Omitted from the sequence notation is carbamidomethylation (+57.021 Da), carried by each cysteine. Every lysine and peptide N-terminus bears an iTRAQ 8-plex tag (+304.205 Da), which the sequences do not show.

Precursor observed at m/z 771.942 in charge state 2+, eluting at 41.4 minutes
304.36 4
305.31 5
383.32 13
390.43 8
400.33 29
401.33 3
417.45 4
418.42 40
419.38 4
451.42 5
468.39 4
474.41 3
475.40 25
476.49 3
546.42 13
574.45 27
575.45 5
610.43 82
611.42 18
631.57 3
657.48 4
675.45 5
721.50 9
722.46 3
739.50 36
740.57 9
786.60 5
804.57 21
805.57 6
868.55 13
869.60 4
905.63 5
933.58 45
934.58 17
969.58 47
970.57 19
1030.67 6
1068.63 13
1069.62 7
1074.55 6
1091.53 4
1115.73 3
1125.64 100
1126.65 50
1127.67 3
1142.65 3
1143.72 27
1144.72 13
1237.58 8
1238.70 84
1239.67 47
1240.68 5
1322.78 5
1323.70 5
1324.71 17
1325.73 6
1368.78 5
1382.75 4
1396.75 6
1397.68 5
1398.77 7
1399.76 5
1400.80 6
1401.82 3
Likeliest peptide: LGVTEEPIPQR (0.99)
Mods: only the fixed ones; Formula: C61[13C]7H115N18[15N]O21; Calculated monoisotopic mass: 1541.8720 Da; Bonds covered: 9 of 10; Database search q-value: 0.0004; Source protein: Marker of proliferation Ki-67 (Mki67, D4A0Y6); Position in protein: 2504-2514; Order taken from the database: P9-Q10
Fragment annotation: 383.32 y3-NH3+ | 390.43 a1+ | 400.33 y3+ | 401.33 y3+ 13C | 418.42 b1+ | 419.38 b1+ 13C | 475.40 b2+ | 476.49 b2+ 13C | 546.42 a3+ | 574.45 b3+ | 575.45 b3+ 13C | 610.43 y5+ | 611.42 y5+ 13C | 657.48 b4-H2O+ | 675.45 b4+ | 721.50 y6-H2O+ | 739.50 y6+ | 740.57 y6+ 13C | 786.60 b5-H2O+ | 804.57 b5+ | 805.57 b5+ 13C | 868.55 y7+ | 869.60 y7+ 13C | 905.63 a6+ | 933.58 b6+ | 934.58 b6+ 13C | 969.58 y8+ | 970.57 y8+ 13C | 1030.67 b7+ | 1068.63 y9+ | 1069.62 y9+ 13C | 1115.73 a8+ | 1125.64 y10+ | 1126.65 y10+ 13C | 1143.72 b8+ | 1144.72 b8+ 13C | 1368.78 b10+

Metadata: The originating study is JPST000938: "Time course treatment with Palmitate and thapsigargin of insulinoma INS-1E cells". The sample originates from Rattus rattus. Conditions of this sample: material: INS-1E insulinoma cells; strain: INS-1E. The digesting enzyme was trypsin. The mass spectrometer used was LTQ Orbitrap Velos, with CID as the fragmentation method. Fragment masses are of low resolution, good to about 0.5 m/z.